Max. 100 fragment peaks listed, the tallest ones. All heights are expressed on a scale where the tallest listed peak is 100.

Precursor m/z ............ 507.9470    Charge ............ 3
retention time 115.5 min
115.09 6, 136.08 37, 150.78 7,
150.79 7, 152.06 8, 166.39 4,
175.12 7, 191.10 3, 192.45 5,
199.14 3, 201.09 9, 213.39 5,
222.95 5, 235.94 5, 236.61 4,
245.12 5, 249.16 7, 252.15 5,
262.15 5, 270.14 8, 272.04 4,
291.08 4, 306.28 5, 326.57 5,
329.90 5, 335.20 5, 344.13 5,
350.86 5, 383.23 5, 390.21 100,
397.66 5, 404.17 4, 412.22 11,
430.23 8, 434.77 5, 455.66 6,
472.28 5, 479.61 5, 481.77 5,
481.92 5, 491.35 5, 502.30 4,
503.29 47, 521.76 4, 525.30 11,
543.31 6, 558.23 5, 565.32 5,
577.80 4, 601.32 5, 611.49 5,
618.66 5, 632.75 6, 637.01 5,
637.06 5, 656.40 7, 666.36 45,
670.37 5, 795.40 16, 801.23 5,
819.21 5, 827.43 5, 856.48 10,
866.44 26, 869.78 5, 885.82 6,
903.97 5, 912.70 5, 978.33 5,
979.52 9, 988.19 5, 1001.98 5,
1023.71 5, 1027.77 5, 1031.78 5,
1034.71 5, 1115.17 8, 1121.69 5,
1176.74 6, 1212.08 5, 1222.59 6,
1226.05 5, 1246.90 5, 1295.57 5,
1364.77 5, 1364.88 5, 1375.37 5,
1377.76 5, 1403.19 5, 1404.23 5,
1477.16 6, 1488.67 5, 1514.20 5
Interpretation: AAISSLLAEYLGASR
Confidence: 99%
Modified residues: none; Elemental formula: C67H112N18O22; Error: -0.5 ppm; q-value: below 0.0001; Observed mass: 1520.819 Da; Residues the ladder does not order: A1-S5, G12-A13
Annotation:
  175.12 y1
  262.15 y2
  390.21 y4
  503.29 y5
  252.15 y5(2+)
  666.36 y6
  795.40 y7
  866.44 y8
  979.52 y9
  430.23 b5
  543.31 b6
  656.40 b7
  856.48 b9
  245.12 y2-NH3
  412.22 b5-H2O
  525.30 b6-H2O
  115.09 a2
  201.09 internal AE
  136.08 imm. Y

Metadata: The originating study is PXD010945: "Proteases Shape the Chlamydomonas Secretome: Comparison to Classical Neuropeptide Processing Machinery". The sample was prepared from Chlamydomonas reinhardtii. Experimental condition: material: soluble secretome of mating gametes; extract: SDS-PAGE gel slice, tryptic digest. Peptides were produced with trypsin as the protease. Data were collected on Orbitrap Fusion.